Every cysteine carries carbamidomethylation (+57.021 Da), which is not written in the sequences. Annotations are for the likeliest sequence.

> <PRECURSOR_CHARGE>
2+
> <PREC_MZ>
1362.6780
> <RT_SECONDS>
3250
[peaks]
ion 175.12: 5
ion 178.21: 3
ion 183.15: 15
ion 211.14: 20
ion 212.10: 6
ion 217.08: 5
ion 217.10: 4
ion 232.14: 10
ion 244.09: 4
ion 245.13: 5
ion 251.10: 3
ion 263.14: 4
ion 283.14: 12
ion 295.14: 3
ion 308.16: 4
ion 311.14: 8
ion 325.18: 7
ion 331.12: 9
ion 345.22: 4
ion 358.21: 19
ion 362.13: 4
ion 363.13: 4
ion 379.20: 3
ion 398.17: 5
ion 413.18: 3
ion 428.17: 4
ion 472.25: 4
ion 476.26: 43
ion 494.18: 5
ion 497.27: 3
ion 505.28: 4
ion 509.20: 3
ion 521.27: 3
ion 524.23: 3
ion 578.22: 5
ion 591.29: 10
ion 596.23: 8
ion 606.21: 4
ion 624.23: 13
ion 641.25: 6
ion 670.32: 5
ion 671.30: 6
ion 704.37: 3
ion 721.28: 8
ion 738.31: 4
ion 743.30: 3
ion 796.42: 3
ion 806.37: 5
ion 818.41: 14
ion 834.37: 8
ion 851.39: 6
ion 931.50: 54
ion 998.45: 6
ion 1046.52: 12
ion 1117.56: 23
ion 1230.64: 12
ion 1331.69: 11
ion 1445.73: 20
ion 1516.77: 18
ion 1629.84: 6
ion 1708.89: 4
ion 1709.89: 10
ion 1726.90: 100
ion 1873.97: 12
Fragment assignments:
  1726.90 y16
  931.50 y8
  476.26 y4
  1117.56 y10
  1445.73 y13
  211.14 int(PL)
  358.21 int(PLF)
  1516.77 y14
  183.15 int(PL-CO)
  818.41 y7
  624.23 b5-NH3
  1873.97 y17
  1046.52 y9
  1230.64 y11
  283.14 a2
  1331.69 y12
  591.29 y5
  1709.89 y16-NH3
  232.14 y2
  331.12 int(SEN)
  834.37 b7-NH3
  311.14 b2
  721.28 b6-NH3
  325.18 int(NPL)
  998.45 b8
  1629.84 y15
  641.25 b5
  212.10 int(NP)
  851.39 b7
  175.12 y1
  398.17 b3
  245.13 int(FP)
  217.08 int(SE)
  494.18 int(YSEN)
  1708.89 y16-H2O
  472.25 int(NPLF)
  738.31 b6
  244.09 int(EN)
  345.22 y3
  428.17 int(SENP)
  251.10 int(YS)
  509.20 b4-H2O
  497.27 int(PIANT)
  704.37 y6
Proposed sequence: FYSENPLFPIANTIADINIDMIGR
Confidence in the match: secure, 99%
Not ruled out: none close
Modified residues: none
Elemental formula: C124H190N30O37S
Precursor mass error: -7.9 ppm
Explained intensity: 87%
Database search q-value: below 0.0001
Protein: Peptidase family M28 (Fjoh_4661, A5FAV9)
Position in protein: 195-218
Protein's organism: Flavobacterium johnsoniae
Observed mass: 2723.341 Da

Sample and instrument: The sample was obtained from Flavobacterium johnsoniae UW101. Sample conditions: strain: UW101; material: soluble fraction; extract: SDS-PAGE gel bands, trypsin digest. Digest: trypsin. The spectra were recorded on Orbitrap Fusion Lumos.